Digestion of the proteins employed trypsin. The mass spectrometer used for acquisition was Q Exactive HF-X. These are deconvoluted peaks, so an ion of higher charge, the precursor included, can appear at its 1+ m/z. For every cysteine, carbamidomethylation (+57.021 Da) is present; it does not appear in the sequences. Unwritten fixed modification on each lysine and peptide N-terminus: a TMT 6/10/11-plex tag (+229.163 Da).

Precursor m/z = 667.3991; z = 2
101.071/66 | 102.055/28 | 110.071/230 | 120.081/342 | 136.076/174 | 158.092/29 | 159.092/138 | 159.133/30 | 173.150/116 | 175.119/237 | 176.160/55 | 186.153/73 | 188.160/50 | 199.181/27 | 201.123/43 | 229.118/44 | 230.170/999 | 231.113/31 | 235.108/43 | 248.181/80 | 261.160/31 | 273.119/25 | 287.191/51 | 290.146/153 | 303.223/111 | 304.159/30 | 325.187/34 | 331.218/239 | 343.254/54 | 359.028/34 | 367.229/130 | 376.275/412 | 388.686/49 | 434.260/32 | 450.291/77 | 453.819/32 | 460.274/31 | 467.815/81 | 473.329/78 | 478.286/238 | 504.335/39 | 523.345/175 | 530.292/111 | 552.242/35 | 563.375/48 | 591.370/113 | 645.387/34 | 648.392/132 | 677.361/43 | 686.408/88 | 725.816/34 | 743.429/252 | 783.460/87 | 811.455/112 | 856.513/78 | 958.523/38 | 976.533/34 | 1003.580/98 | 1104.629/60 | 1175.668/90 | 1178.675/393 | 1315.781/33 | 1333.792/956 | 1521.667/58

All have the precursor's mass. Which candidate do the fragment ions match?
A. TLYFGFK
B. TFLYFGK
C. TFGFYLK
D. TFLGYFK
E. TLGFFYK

TFLGYFK, candidate D. Matched fragment ions of the b and y series: 6 for A, 8 for B, 6 for C, 12 for D and 6 for E.

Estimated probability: 0.99
Fragment matches: 120.081 [imm(F)], 136.076 [imm(Y)], 230.170 [whole tag], 303.223 [a1], 331.218 [b1], 376.275 [y1], 450.291 [a2], 460.274 [b2-H2O], 478.286 [b2], 523.345 [y2], 563.375 [a3], 591.370 [b3], 648.392 [b4], 686.408 [y3], 743.429 [y4], 783.460 [a5], 811.455 [b5], 856.513 [y5], 958.523 [b6], 1003.580 [y6], 1333.792 [p]